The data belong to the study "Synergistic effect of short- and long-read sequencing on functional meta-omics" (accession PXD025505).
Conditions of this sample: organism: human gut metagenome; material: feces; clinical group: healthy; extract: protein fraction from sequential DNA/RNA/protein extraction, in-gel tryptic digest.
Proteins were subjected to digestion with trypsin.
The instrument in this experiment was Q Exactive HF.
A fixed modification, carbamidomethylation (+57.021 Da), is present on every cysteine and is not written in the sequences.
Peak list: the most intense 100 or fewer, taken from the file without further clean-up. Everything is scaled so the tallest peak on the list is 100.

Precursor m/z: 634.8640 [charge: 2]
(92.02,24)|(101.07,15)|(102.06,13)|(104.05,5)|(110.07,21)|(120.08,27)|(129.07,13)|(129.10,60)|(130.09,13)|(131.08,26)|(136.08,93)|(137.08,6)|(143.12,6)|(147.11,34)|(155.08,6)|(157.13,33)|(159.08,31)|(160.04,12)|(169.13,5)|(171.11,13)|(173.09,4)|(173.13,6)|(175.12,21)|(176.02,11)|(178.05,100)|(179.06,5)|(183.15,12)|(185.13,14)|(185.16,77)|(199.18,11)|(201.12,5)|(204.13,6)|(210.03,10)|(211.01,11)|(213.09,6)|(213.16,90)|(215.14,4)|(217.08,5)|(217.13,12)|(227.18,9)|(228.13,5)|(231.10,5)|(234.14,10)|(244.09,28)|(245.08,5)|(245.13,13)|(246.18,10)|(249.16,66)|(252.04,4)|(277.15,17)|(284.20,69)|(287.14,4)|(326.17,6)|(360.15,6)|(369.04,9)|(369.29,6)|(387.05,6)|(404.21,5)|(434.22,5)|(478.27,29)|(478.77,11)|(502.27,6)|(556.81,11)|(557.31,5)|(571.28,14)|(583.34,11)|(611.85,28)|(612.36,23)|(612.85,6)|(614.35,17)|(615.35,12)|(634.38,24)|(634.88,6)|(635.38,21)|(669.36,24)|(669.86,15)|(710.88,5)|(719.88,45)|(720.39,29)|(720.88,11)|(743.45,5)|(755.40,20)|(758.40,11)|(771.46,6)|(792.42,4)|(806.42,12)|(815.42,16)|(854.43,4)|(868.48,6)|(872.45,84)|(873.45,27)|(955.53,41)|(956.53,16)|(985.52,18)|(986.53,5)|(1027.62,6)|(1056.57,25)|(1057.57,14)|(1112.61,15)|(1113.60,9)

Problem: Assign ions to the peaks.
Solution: 147.11 = y1 +K, 404.21 = y4 +DAA, 614.35 = y6 +PI, 758.40 = y8 +GS, 815.42 = y9 +G, 872.45 = y10 +G, 985.52 = y11 +I, 1056.57 = y12 +A, 213.16 = b2 +IV, 284.20 = b3 +A, 129.10 = y1-H2O, 130.09 = y1-NH3, 201.12 = y2-NH3, 185.16 = a2, 228.13 = int(IGG), 326.17 = int(PID), 615.35 = y6 isotope, 873.45 = y10 isotope, 986.53 = y11 isotope, 1057.57 = y12 isotope

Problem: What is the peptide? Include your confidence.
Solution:
  IVAIGGGSPIDAAK | 99%

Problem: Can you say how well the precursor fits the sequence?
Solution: Theoretical m/z 634.8641; mass error -0.1 ppm.

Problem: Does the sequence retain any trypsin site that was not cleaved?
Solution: No, none.

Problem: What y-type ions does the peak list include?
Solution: y1, y4, y6, y8, y9, y10, y11 and y12.

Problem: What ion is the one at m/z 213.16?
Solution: The annotation at m/z 213.16 is b2, which stands for the first 2 residues (IV), charge 1+.